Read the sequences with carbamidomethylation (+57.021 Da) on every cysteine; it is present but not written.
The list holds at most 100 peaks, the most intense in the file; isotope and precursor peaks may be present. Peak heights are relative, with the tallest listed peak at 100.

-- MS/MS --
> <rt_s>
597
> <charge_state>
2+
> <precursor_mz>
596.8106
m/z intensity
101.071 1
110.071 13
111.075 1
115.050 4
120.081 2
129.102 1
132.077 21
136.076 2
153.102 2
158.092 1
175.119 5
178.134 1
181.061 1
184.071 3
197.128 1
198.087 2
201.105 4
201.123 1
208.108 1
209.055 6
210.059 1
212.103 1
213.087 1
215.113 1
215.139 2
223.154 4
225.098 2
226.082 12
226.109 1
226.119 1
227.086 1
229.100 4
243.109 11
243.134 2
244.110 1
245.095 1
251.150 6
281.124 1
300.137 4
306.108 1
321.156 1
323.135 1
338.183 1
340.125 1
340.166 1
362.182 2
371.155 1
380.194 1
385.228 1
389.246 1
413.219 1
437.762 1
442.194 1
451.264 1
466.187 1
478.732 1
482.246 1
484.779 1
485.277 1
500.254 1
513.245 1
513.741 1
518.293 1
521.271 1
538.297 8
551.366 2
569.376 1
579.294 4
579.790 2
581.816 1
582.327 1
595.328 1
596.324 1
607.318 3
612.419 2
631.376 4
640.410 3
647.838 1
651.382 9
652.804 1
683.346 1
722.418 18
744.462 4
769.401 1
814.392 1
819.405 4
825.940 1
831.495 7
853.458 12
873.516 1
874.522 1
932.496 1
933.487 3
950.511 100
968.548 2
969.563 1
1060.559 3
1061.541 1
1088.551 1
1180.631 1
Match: NQPMALSLYR, probability 99%
Modified residues: none
Formula: C52H85N15O15S
Monoisotopic mass: 1191.6070 Da
Precursor mass error: -0.3 ppm
Matched intensity: 59%
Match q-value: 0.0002
Observed mass: 1191.607 Da
Residues whose order the peaks leave open: N1-Q2
Annotation: immonium Q = 101.071, immonium Y = 136.076, y1-NH3 = 158.092, y1 = 175.119, int. PM-CO = 201.105, int. LS = 201.123, a2 = 215.113, b2-H2O = 225.098, b2-NH3 = 226.082, int. QP = 226.119, b2-NH3 M+1 = 227.086, int. PM = 229.100, b2 = 243.109, b2 M+1 = 244.110, int. PMA = 300.137, y2-NH3 = 321.156, b3-NH3 = 323.135, y2 = 338.183, int. PMAL = 413.219, y3 = 451.264, int. PMALS = 500.254, y4-NH3 = 521.271, y4 = 538.297, y5 = 651.382, y6 = 722.418, y7 = 853.458, y8-H2O = 932.496, y8-NH3 = 933.487, y8 = 950.511, y9-H2O = 1060.559, y9-NH3 = 1061.541

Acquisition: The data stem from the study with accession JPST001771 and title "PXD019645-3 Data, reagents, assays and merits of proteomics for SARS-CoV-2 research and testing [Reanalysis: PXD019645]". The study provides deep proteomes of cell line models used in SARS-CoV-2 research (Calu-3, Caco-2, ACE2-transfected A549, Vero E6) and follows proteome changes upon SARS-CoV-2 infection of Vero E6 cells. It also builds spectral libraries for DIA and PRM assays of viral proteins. The sample: material: cells. Protease used: trypsin. Source instrument: Orbitrap Fusion Lumos.